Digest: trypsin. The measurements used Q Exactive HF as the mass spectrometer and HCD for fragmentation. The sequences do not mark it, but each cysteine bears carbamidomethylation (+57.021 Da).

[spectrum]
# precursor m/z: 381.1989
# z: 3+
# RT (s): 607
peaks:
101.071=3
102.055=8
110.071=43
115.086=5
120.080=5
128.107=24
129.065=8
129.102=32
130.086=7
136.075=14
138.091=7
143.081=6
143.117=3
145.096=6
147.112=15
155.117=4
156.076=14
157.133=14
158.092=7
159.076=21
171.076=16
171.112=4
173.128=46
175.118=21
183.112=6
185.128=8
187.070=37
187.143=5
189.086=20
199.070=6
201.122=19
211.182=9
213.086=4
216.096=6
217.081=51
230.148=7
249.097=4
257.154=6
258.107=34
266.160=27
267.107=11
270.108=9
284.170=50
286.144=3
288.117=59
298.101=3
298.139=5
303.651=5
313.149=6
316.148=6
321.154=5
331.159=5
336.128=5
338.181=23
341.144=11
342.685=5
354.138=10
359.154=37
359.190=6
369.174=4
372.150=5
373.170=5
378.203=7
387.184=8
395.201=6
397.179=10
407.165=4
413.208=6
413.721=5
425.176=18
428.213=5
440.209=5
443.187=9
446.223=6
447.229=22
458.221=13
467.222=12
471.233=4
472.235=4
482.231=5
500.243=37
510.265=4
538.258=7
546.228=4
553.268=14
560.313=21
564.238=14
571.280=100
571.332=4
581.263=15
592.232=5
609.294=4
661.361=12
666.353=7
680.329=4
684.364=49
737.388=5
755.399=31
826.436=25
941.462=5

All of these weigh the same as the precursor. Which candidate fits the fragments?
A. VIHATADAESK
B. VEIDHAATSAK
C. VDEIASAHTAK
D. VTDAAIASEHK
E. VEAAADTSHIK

Option: D; peptide: VTDAAIASEHK.

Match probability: 99%
Ion assignments: 147.112 -> y1, 284.170 -> y2, 413.208 -> y3, 500.243 -> y4, 571.280 -> y5, 286.144 -> y5^2, 684.364 -> y6, 342.685 -> y6^2, 755.399 -> y7, 378.203 -> y7^2, 826.436 -> y8, 413.721 -> y8^2, 941.462 -> y9, 471.233 -> y9^2, 201.122 -> b2, 316.148 -> b3, 387.184 -> b4, 458.221 -> b5, 129.102 -> y1-H2O, 130.086 -> y1-NH3, 266.160 -> y2-H2O, 395.201 -> y3-H2O, 482.231 -> y4-H2O, 553.268 -> y5-H2O, 666.353 -> y6-H2O, 737.388 -> y7-H2O, 183.112 -> b2-H2O, 298.139 -> b3-H2O, 369.174 -> b4-H2O, 440.209 -> b5-H2O, 173.128 -> a2, 359.190 -> a4, 258.107 -> internal DAA, 270.108 -> internal TDA-H2O, 288.117 -> internal TDA, 336.128 -> internal SEH-H2O, 354.138 -> internal SEH, 359.154 -> internal TDAA, 425.176 -> internal ASEH, 102.055 -> immonium E, 110.071 -> immonium H